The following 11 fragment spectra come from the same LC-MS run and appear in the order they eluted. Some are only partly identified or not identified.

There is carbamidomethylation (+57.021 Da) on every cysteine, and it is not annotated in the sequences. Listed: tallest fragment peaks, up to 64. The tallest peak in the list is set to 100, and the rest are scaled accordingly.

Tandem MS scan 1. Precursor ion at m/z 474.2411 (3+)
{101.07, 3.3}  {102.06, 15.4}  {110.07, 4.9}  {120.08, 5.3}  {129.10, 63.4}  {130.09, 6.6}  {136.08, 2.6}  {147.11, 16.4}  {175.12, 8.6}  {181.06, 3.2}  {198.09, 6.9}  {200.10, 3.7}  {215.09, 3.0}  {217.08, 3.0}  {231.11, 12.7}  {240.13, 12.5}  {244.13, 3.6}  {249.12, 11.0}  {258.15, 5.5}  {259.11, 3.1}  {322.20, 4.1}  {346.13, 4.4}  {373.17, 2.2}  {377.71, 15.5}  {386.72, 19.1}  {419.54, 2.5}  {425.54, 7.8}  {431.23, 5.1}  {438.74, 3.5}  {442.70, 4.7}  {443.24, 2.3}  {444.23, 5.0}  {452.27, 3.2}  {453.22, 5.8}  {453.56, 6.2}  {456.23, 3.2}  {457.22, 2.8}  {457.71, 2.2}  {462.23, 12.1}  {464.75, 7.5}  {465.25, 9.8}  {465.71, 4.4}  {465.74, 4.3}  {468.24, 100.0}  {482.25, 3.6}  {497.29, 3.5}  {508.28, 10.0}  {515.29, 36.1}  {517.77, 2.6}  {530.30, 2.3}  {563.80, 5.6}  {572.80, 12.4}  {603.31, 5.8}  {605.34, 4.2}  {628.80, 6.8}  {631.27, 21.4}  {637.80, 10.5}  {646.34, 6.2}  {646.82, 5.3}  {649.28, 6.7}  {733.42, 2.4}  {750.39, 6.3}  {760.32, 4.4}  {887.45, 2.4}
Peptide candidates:
* EFEKDEKPRDK: very strong, 99%
Modifications: none
Intensity explained: 68%
Cleavages seen: 8 of 10
Neutral mass: 1419.701 Da
Fragment annotation:
102.06	a1
120.08	imm. F
129.10	y1-18
130.09	y1-17
147.11	y1
244.13	y2-18
249.12	a2
258.15	y4^2
259.11	b2-18
322.20	y5^2
373.17	internal EKD
377.71	y6-18^2
386.72	y6^2
431.23	y10^3
444.23	y7^2
468.24	precursor-18^3
497.29	y4-18
508.28	y8^2
515.29	y4
563.80	y9-18^2
572.80	y9^2
628.80	b10-18^2
631.27	b5-18
637.80	b10^2
646.34	y10^2
649.28	b5
760.32	b6-18

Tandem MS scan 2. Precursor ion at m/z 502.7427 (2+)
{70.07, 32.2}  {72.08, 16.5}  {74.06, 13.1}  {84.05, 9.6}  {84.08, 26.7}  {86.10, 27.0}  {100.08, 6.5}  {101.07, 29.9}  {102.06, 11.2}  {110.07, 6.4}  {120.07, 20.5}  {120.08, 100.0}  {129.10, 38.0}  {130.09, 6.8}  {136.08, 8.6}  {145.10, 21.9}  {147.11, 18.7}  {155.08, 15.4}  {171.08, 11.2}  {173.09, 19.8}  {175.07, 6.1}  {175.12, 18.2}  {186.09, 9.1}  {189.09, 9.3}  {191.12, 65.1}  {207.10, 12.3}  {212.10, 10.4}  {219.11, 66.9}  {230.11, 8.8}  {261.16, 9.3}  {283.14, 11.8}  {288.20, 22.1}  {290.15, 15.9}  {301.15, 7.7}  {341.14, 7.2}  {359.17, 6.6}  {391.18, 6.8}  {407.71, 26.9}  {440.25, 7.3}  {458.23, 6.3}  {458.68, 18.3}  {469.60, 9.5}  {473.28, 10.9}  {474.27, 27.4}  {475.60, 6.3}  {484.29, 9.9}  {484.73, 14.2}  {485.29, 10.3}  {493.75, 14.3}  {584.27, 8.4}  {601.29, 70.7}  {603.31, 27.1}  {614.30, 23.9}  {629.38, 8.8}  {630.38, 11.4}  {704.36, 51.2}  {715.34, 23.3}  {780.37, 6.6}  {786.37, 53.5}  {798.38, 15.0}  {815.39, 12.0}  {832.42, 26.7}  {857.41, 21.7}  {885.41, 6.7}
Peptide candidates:
* FAANPNQ[Deamidated]NK: moderate, 70%
* FAANPN[Deamidated]QNK: very weak, 20%
* FAANPNQN[Deamidated]K: very weak, 5%
Neutral mass: 1003.471 Da
Fragment annotation under the best match:
70.07	imm. P
84.08	imm. K-17
120.08	imm. F
129.10	y1-18
130.09	y1-17
147.11	y1
186.09	internal AN
191.12	a2
212.10	internal NP
219.11	b2
261.16	y2
283.14	internal ANP
290.15	b3
301.15	y5^2
341.14	internal PNQ[Deamidated]
584.27	y5-17
601.29	y5
715.34	y6
786.37	y7
857.41	y8

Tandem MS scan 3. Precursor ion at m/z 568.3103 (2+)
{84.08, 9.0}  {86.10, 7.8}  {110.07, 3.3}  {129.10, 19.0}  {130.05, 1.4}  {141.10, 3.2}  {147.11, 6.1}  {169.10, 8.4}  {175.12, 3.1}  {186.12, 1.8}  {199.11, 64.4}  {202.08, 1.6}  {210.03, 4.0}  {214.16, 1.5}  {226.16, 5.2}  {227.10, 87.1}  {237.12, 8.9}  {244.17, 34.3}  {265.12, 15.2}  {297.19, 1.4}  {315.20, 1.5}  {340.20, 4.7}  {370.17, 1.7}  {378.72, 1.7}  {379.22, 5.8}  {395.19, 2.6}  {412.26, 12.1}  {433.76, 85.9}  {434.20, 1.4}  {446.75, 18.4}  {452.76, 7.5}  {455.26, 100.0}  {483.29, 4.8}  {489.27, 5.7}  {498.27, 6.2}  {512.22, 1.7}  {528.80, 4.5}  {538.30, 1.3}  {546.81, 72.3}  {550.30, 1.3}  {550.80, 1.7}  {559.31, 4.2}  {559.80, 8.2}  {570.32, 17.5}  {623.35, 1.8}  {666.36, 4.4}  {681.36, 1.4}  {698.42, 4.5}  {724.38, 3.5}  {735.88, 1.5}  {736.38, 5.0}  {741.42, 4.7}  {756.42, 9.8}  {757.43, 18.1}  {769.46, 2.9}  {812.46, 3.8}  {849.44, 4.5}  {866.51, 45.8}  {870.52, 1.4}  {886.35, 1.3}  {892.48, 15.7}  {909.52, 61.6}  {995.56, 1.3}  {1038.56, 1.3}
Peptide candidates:
* PEPAK[Carbamyl]SAPAPK: strong, 85%
* [Carbamyl]-PEPAKSAPAPK: very weak, 10%
Modifications: carbamylation on K5
Intensity explained: 59%
Cleavages seen: 10 of 10
Neutral mass: 1134.606 Da
Fragment annotation under the best match:
84.08	imm. K-17
129.10	y1-18
141.10	internal PA-28
147.11	y1
169.10	internal PA
199.11	a2
226.16	y2-18
227.10	b2
244.17	y2
297.19	y3-18
315.20	y3
340.20	internal PAK[Carbamyl]
395.19	b4
412.26	y4
446.75	y9-17^2
455.26	y9^2
483.29	y5
498.27	internal PAK[Carbamyl]SA
559.80	precursor-17^2
570.32	y6
741.42	y7
812.46	y8
892.48	y9-17
909.52	y9
1038.56	y10

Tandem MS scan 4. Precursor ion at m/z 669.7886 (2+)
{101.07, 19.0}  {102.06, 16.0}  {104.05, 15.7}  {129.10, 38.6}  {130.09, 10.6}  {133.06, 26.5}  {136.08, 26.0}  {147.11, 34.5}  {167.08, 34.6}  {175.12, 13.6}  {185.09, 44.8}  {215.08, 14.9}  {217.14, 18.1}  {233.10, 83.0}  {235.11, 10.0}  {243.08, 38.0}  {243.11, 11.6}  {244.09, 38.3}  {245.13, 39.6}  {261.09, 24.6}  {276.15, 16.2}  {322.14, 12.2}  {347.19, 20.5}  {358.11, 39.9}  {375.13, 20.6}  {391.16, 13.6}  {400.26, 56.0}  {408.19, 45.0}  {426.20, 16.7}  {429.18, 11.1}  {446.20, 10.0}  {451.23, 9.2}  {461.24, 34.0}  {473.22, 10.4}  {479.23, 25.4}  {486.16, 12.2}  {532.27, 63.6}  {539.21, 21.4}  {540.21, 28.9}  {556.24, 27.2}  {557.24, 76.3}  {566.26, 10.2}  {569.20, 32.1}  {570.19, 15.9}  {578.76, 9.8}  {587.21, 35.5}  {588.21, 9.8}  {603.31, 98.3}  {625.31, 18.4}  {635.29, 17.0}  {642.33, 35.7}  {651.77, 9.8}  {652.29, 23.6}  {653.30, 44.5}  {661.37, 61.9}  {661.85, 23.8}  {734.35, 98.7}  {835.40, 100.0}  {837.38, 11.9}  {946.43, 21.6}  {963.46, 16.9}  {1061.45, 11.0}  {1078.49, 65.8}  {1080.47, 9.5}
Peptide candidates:
* EMDQTMAANAQ[Deamidated]K: very strong, 99%
Modifications: deamidation on Q11
Intensity explained: 51%
Cleavages seen: 10 of 11
Neutral mass: 1337.563 Da
Fragment annotation:
101.07	imm. Q
102.06	a1
104.05	imm. M
129.10	y1-18
130.09	y1-17
147.11	y1
233.10	a2
243.08	b2-18
244.09	internal DQ
261.09	b2
276.15	y2
347.19	y3
358.11	b3-18
375.13	internal MDQ
461.24	y4
473.22	y9-18^2
486.16	b4-18
532.27	y5
587.21	b5-18
603.31	y6
734.35	y7
835.40	y8
946.43	y9-17
963.46	y9
1061.45	y10-17
1078.49	y10

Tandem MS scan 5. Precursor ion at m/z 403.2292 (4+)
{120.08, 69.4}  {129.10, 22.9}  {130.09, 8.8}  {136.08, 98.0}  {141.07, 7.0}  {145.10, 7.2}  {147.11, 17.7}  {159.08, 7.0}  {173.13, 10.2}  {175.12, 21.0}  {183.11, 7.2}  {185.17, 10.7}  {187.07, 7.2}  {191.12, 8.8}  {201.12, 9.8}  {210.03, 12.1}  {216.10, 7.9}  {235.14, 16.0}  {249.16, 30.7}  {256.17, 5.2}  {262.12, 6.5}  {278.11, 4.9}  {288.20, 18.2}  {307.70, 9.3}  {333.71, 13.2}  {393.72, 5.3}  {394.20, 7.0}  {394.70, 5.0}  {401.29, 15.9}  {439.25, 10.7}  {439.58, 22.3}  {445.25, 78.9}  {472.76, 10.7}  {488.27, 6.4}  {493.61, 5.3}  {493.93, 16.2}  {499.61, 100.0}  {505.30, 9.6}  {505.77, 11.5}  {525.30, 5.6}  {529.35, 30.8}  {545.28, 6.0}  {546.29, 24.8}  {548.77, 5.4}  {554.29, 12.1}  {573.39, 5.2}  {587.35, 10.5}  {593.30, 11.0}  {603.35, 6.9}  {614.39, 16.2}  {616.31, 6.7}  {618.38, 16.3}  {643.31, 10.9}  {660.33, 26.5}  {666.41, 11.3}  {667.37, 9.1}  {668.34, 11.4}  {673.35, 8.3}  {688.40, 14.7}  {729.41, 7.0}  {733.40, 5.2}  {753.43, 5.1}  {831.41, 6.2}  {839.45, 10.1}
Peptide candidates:
* LYQRPQASHQLLR: very strong, 99%
Modifications: none
Intensity explained: 48%
Cleavages seen: 11 of 12
Neutral mass: 1608.888 Da
Fragment annotation:
136.08	imm. Y
141.07	internal AS-18
159.08	internal AS
175.12	y1
249.16	a2
288.20	y2
333.71	y5^2
393.72	b6^2
401.29	y3
445.25	y11^3
472.76	b8^2
499.61	y12^3
525.30	y9^2
529.35	y4
545.28	internal YQRP
603.35	y10^2
666.41	y5
667.37	y11^2
753.43	y6
839.45	b7-18

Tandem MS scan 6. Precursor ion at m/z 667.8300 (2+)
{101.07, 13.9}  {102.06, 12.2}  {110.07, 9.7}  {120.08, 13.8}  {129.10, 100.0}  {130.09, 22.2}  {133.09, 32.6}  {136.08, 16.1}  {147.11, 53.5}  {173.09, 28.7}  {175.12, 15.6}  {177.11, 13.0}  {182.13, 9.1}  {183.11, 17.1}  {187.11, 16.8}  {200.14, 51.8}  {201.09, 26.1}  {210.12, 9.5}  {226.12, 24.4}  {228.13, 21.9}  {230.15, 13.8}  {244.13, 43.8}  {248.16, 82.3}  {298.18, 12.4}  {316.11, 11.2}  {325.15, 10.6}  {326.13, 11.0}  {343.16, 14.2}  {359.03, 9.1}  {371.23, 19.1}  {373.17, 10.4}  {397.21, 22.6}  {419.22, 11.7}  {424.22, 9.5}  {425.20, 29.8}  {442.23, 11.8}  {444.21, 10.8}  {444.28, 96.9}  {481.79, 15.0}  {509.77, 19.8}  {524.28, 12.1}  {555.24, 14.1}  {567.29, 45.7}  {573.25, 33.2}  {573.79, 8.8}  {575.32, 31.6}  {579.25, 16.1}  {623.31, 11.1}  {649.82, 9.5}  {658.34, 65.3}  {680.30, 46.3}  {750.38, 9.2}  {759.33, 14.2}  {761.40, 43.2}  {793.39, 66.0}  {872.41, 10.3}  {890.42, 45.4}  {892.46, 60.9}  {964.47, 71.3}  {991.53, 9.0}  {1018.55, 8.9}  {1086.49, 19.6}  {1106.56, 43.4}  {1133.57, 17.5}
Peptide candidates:
* QVDVVITCTGNK via the M+1 peak: strong, 90%
Modifications: only the fixed ones
Intensity explained: 44%
Cleavages seen: 8 of 11
Neutral mass: 1333.645 Da (M+1 peak)
Fragment annotation:
101.07	a1
129.10	y1-18
130.09	y1-17
147.11	y1
200.14	a2
210.12	b2-18
228.13	b2
244.13	y2-17
325.15	b3-18
326.13	b3-17
343.16	b3
419.22	y4
424.22	b4-18
425.20	b4-17
442.23	b4
524.28	b5-17
579.25	y5
658.34	precursor-18^2
680.30	y6
793.39	y7
892.46	y8
991.53	y9
1106.56	y10
Probably co-isolated: AEDKEWMPVTK [z=2] - b2 201.09, y2 248.16, b3 316.11, b4 444.21, y4 444.28, b5 573.25, y5 575.32, b6 759.33, y6 761.40, y8 1018.55, b9 1086.49, y9 1133.57

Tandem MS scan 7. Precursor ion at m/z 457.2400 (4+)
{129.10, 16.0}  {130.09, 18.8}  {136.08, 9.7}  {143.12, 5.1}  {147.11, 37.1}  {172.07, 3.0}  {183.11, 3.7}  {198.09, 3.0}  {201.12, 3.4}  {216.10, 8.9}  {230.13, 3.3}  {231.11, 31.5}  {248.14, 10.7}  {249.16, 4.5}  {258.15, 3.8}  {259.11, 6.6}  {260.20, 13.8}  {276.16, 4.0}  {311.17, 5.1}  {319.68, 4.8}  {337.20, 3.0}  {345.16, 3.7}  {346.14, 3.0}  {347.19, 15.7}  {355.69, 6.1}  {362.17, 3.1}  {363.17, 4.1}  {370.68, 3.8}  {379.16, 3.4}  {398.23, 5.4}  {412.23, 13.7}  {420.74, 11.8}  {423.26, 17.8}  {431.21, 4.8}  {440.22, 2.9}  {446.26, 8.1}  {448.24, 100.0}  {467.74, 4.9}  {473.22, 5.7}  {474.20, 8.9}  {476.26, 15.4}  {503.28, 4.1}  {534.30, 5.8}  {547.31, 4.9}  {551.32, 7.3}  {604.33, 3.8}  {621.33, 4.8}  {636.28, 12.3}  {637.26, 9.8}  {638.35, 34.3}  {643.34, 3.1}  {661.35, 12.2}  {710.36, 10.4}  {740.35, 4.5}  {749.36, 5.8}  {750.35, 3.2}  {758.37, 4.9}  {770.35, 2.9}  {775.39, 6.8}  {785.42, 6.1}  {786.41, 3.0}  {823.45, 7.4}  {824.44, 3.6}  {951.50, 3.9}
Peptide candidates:
* KAHLMEIQVNGGTVAEK via the M+1 peak: weak, 55%
* KAHLMEIQVN[Deamidated]GGTVAEK: very weak, 30%
Neutral mass: 1824.931 Da (M+1 peak)
Fragment annotation under the best match:
129.10	y1-18
130.09	y1-17
147.11	y1
183.11	b2-17
198.09	internal GGT-18
216.10	internal GGT
258.15	y2-18
276.16	y2
337.20	b3
347.19	y3
355.69	b6^2
412.23	b7^2
446.26	y4
467.74	b8-17^2
476.26	b8^2
547.31	y5
604.33	y6
643.34	y7-18
661.35	y7
710.36	b6
758.37	y8-17
775.39	y8
823.45	b7
951.50	b8

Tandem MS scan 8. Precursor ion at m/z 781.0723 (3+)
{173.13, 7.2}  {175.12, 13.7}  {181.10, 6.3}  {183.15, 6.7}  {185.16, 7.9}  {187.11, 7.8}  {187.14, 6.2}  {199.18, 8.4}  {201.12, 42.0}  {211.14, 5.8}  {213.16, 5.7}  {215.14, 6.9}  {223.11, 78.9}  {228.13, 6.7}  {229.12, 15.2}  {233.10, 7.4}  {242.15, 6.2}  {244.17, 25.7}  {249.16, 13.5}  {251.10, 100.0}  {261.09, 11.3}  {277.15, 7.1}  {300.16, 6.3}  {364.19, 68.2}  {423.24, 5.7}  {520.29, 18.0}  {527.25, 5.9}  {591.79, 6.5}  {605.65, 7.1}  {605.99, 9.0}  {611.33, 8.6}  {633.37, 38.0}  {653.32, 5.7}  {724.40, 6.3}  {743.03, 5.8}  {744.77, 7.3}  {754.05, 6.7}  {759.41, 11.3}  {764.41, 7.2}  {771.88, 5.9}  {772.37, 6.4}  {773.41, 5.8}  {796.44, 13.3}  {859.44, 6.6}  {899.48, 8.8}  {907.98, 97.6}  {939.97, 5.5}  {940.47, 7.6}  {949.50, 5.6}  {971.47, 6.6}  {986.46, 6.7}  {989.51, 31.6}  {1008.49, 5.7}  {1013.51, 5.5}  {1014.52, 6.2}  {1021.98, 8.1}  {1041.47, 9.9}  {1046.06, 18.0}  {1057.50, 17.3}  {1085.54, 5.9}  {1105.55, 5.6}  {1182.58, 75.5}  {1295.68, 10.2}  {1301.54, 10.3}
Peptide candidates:
* SYLYPLATHIPNSGSFTFTPK: strong, 90%
Modifications: none
Intensity explained: 62%
Cleavages seen: 7 of 20
Neutral mass: 2340.195 Da
Fragment annotation:
183.15	internal PL-28
211.14	internal PL
223.11	a2
233.10	b2-18
244.17	y2
249.16	internal YL-28
251.10	b2
277.15	internal YL
364.19	b3
423.24	internal LATH
520.29	internal PLATH
527.25	b4
591.79	y11^2
633.37	internal PLATHI
907.98	y17^2
989.51	y18^2
1046.06	y19^2
1085.54	y10
1182.58	y11
1295.68	y12

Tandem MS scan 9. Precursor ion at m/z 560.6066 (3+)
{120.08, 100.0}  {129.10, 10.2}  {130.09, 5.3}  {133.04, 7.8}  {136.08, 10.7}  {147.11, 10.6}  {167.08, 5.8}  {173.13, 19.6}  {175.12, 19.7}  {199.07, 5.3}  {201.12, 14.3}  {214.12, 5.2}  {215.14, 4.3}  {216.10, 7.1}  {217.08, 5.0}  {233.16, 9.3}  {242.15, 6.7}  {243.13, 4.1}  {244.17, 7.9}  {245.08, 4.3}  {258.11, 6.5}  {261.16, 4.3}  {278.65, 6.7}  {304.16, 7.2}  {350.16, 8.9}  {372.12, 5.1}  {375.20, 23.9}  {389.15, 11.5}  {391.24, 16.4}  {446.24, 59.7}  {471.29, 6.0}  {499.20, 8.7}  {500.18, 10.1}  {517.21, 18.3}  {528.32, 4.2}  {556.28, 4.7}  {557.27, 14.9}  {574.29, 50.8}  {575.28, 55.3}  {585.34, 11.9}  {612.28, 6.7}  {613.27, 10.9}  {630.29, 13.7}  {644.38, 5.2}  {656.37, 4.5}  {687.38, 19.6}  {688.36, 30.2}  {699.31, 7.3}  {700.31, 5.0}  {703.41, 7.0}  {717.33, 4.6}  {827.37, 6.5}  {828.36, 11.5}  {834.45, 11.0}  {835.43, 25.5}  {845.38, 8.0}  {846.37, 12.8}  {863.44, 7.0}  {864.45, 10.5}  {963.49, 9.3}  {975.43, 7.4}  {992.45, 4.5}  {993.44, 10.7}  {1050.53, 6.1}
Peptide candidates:
* QMEQISQFLQ[Deamidated]AAER: moderate, 70%
* QMEQISQ[Deamidated]FLQAAER: very weak, 25%
Neutral mass: 1678.798 Da
Fragment annotation under the best match:
120.08	imm. F
173.13	internal IS-28
175.12	y1
201.12	internal IS
215.14	internal LQ[Deamidated]-28
216.10	internal SQ
233.16	internal FL-28
242.15	internal QI
243.13	internal LQ[Deamidated]
258.11	internal EQ
261.16	internal FL
304.16	y2
372.12	b3-17
375.20	y3
389.15	b3
446.24	y4
499.20	b4-18
500.18	b4-17
517.21	b4
557.27	y5-18
575.28	y5
612.28	b5-18
613.27	b5-17
630.29	b5
688.36	y6
699.31	b6-18
700.31	b6-17
717.33	b6
827.37	b7-18
828.36	b7-17
835.43	y7
845.38	b7
963.49	y8
975.43	b8-17
992.45	b8
1050.53	y9

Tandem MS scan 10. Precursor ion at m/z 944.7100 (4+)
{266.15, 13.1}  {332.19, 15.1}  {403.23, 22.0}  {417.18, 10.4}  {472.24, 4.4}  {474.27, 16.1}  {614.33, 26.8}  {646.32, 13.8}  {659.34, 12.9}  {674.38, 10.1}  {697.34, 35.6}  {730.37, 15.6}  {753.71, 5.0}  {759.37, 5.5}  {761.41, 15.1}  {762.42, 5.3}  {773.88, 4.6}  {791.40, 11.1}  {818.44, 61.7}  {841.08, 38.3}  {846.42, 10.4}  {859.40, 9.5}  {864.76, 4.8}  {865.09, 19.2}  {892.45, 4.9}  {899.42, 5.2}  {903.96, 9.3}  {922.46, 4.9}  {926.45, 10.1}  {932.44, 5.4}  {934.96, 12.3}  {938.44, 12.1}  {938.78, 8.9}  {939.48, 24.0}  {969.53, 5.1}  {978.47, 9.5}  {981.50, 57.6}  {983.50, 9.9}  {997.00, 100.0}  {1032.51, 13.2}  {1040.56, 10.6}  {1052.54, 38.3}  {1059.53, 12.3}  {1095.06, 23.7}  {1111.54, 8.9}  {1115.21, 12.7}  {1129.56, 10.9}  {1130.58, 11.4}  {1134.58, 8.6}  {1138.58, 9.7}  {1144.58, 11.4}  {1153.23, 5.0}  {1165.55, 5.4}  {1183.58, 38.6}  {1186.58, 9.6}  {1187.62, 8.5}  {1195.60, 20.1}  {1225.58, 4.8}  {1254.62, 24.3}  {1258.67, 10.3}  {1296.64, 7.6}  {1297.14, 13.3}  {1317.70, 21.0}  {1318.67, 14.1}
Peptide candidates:
* APGGLSYPAASPTPHAAFLADPVSN[Deamidated]MAMAYGSSLAAQGK: weak, 60%
* APGGLSYPAASPTPHAAFLADPVSNMAMAYGSSLAAQGK via the M+1 peak: very weak, 30%
Neutral mass: 3774.811 Da
Fragment annotation under the best match:
332.19	y3
403.23	y4
474.27	y5
646.32	b7
674.38	y7
761.41	y8
773.88	b17^2
818.44	y9
903.96	b19^2
939.48	b20^2
981.50	y10
997.00	b21^2
1052.54	y11
1095.06	b23^2
1129.56	b24-18^2
1138.58	b24^2
1165.55	y12-18
1183.58	y12
1186.58	y24^2
1254.62	y13
1297.14	b27^2

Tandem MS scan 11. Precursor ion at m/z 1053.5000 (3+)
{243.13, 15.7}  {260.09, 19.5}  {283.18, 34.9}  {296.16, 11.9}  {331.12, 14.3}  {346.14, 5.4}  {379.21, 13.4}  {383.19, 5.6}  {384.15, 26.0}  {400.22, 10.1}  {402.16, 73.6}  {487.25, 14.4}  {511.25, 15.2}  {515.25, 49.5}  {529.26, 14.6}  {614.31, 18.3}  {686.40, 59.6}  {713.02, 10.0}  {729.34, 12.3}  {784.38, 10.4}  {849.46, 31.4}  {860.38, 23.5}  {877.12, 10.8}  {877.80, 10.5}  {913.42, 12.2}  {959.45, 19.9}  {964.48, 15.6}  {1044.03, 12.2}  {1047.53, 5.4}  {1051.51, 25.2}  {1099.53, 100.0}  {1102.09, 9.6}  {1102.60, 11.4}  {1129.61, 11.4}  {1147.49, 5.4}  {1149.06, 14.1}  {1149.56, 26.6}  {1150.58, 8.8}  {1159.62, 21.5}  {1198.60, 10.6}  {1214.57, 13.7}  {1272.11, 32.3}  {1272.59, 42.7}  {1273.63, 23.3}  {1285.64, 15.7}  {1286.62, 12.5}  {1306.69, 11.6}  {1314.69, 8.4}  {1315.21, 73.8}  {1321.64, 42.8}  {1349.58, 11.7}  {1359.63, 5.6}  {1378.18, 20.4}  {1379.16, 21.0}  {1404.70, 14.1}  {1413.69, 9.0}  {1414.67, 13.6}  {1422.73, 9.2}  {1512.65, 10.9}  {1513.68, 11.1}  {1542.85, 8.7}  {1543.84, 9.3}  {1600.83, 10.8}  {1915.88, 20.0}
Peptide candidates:
* SGDAAIVDMVPGKPM[Oxidation]CVESFSDYPPLGRF: very strong, 99%
Modifications: oxidation on M15
Intensity explained: 43%
Cleavages seen: 15 of 28
Neutral mass: 3157.478 Da
Fragment annotation:
260.09	b3
283.18	internal PGK
331.12	b4
346.14	internal VDM
379.21	y3
384.15	b5-18
402.16	b5
487.25	a6
515.25	b6
614.31	b7
686.40	y6
729.34	b8
849.46	y7
860.38	b9
959.45	b10
964.48	y8
1051.51	y9
1198.60	y10
1321.64	b14-17
1379.16	y24^2
1414.67	y12

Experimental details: The sample was obtained from Homo sapiens. Precursors were fragmented using HCD.